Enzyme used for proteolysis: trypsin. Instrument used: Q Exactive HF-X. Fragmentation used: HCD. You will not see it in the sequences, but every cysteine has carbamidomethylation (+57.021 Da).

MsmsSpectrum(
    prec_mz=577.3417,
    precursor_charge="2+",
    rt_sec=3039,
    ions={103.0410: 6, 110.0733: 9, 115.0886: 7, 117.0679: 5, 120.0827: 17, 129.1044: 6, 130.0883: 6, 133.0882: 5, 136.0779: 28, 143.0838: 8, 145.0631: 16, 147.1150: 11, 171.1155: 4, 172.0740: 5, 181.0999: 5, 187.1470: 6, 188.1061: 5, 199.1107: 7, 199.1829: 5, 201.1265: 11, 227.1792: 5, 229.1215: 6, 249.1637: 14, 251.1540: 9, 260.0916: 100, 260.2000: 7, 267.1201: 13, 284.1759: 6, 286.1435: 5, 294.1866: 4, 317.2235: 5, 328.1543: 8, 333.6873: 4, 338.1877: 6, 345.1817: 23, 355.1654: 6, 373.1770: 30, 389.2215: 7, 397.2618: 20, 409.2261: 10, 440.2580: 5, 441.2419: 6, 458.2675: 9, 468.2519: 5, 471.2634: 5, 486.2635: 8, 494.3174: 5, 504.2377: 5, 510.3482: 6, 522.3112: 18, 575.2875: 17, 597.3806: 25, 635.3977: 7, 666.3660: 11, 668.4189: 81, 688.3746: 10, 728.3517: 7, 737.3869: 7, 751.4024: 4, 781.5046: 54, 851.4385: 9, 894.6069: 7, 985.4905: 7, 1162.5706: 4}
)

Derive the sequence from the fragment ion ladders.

Precursor record: m/z 577.3417 | charge 2+ | neutral mass 1152.669 Da.

y ladder, starting at 19.018 for water plus a proton, read from the C-terminus:
y1 147.1150: +128.0972 = K
y2 260.2000: +113.0850 = L/I
y3 397.2618: +137.0618 = H
y4 510.3482: +113.0864 = L/I
y5 597.3806: +87.0324 = S
y6 668.4189: +71.0383 = A
y7 781.5046: +113.0857 = L/I
MH+ minus the last y ion: 372.17 = a mass that would fit W + W

The b-ion series, read from the N-terminus, with a start of 1.007 (one proton):
b2 145.0631: +144.0558 = tentatively G + S, order unknown
b3 260.0916: +115.0285 = D
b4 373.1770: +113.0854 = L/I
b5 486.2635: +113.0865 = L/I

These singly charged ions give only part of the sequence: [144.0558]DLLASLHLK. Each L may be isoleucine.

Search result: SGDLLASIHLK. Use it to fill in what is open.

144.0558: SG, 144.053 by calculation
Peptide mass: 1152.650 Da (calculated).

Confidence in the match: secure
Interpreted peaks: 260.0916 = b3; 668.4189 = y6; 781.5046 = y7; 373.1770 = b4; 597.3806 = y5; 345.1817 = a4; 397.2618 = y3; 145.0631 = b2; 147.1150 = y1; 201.1265 = int SI; 409.2261 = int ASIH; 458.2675 = a5; 251.1540 = int IH; 110.0733 = Imm-H; 486.2635 = b5; 260.2000 = y2; 355.1654 = b4-18; 510.3482 = y4; 129.1044 = y1-18; 338.1877 = int SIH; 130.0883 = y1-17; 229.1215 = int DL; 227.1792 = int LL; 199.1829 = int LL-28; 468.2519 = b5-18; 117.0679 = a2; 286.1435 = int GDL